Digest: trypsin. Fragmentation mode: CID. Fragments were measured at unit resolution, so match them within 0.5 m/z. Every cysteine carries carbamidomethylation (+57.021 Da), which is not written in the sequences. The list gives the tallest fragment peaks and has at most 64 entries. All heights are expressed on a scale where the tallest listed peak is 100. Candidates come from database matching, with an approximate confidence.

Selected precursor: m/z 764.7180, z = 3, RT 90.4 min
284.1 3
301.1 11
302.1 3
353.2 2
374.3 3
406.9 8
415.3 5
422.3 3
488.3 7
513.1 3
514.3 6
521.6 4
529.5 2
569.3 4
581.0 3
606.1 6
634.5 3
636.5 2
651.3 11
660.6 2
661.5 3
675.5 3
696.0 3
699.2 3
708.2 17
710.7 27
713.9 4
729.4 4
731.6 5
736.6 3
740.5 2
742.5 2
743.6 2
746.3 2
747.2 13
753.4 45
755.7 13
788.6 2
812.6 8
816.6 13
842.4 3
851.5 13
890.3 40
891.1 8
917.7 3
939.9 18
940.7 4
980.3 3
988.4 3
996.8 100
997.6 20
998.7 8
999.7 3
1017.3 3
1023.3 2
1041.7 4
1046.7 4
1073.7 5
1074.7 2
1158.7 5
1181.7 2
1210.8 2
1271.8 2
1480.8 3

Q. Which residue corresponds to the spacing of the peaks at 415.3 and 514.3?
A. Delta = 99.0; match: valine (V) (residue mass 99.1).

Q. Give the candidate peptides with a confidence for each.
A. YHNVFGIAAYDNDPLREGIK (confidence 99%)

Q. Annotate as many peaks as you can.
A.
| m/z | ion |
|---|---|
| 812.6 | y7 |
| 406.9 | y7++ |
| 1041.7 | y9 |
| 660.6 | y11++ |
| 696.0 | y12++ |
| 816.6 | y15++ |
| 890.3 | y16++ |
| 939.9 | y17++ |
| 996.8 | y18++ |
| 301.1 | b2 |
| 415.3 | b3 |
| 514.3 | b4 |
| 1480.8 | b13 |
| 1017.3 | b18++ |
| 1073.7 | b19++ |
| 651.3 | y11-H2O++ |